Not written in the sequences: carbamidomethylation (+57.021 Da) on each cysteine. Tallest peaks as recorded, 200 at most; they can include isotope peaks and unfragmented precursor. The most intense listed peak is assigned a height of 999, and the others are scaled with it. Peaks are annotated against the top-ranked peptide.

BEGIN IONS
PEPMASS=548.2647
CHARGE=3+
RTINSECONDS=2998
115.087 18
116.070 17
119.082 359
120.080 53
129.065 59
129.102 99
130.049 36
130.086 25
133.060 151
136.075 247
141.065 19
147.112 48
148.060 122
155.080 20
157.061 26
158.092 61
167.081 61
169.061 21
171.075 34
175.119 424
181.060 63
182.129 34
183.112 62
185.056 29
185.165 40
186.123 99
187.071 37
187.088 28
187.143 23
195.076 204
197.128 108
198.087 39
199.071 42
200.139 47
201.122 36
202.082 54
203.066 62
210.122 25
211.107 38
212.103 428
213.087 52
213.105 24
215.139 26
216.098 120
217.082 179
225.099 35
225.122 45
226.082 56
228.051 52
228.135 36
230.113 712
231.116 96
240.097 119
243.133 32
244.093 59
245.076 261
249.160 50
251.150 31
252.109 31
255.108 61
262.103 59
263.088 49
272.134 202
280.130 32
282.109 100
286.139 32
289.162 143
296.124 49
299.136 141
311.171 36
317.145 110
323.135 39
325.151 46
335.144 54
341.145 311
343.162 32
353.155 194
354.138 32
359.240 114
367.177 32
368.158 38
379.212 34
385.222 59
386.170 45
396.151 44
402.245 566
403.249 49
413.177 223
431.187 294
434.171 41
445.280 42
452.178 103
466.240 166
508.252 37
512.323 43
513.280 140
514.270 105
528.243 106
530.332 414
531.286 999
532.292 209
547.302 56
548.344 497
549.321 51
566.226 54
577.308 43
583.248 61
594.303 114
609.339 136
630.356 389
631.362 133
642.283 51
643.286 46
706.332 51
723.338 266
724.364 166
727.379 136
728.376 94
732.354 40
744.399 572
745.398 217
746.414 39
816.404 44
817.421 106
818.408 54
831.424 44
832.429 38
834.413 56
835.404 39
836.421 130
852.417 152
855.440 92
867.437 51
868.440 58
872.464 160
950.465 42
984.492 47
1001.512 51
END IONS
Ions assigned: y1 +R 175.119, y2 +N 289.162, y3 +L 402.245, y4 +E 531.286, y5 +V 630.356, y6 +N 744.399, y7 +Q 872.464, b2 +TQ 230.113, b3 +S 317.145, b4 +N 431.187, b5 +P 528.243, b6 +N 642.283, y1-NH3 158.092, y2-NH3 272.134, y3-NH3 385.222, y4-H2O 513.280, y6-NH3 727.379, b2-H2O 212.103, b2-NH3 213.087, b3-H2O 299.136, b4-H2O 413.177, int(QS-H2O) 198.087, int(LN-CO) 200.139, int(SN) 202.082, int(EL-CO) 215.139, int(QS) 216.098, int(EL-H2O) 225.122, int(NE-H2O) 226.082, int(LN) 228.135, int(EL) 243.133, int(NE) 244.093, int(PNE-H2O) 323.135, int(NVE-H2O) 325.151, int(PNE) 341.145, int(NVE) 343.162, int(PNEQN) 583.248, b2-H2O M+1 213.105, b2 M+1 231.116, y3 M+1 403.249, y4 M+1 532.292, y5 M+1 631.362, y6-NH3 M+1 728.376, y6 M+1 745.398
Ranking:
- TQSNPNEQNVELNR: 0.99
Mods: none | Formula: C65H107N23O27 | Precursor error: +1.0 ppm | Backbone bonds with an ion: 12 of 13 | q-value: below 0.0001 | Precursor neutral mass: 1641.772 Da

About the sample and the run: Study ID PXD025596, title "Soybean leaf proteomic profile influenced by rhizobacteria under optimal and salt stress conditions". In terms of species, the sample is from Glycine max. Recorded for this sample: material: leaf; setting: growth chamber, vermiculite; time: 28 days after planting. Digestion of the proteins employed trypsin. Tandem mass spectra were obtained on Q Exactive HF.